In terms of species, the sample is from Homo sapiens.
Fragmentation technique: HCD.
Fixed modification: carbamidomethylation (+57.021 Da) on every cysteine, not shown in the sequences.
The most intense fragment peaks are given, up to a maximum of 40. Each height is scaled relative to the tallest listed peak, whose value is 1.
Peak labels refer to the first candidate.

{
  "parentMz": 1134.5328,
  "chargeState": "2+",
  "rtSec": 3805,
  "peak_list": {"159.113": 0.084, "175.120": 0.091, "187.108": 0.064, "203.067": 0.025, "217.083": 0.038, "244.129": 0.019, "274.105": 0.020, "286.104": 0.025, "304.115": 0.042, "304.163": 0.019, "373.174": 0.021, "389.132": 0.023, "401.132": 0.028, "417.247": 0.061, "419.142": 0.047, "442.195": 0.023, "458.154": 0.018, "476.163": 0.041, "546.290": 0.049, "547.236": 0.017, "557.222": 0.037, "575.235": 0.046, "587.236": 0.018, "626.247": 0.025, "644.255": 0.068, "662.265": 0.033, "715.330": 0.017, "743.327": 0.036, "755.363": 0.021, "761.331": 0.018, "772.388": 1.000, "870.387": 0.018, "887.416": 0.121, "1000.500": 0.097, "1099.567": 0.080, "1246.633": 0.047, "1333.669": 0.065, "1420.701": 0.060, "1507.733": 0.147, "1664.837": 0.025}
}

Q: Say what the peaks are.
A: y6+ (772.388); y13+ (1507.733); y7+ (887.416); y8+ (1000.500); y1+ (175.120); a2+ (159.113); y9+ (1099.567); b7-H2O+ (644.255); y11+ (1333.669); b2+ (187.108); y3+ (417.247); y12+ (1420.701); y4+ (546.290); int(SDTD) (419.142); y10+ (1246.633); int(SDT) (304.115); int(DT) (217.083); b8-H2O+ (743.327); b7+ (662.265); int(SD) (203.067); int(SDT-H2O) (286.104); int(DTDG) (389.132); int(TDGV) (373.174); y6-NH3+ (755.363); int(TDG) (274.105); y2+ (304.163); int(GVS) (244.129); b8+ (761.331); b6-H2O+ (587.236); y7-NH3+ (870.387)

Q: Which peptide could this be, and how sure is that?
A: {"SVSDTDGVSSSFVLDPEELER": "secure, 99%"}

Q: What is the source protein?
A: Myomesin-2 (MYOM2, P54296), residues 983 to 1003.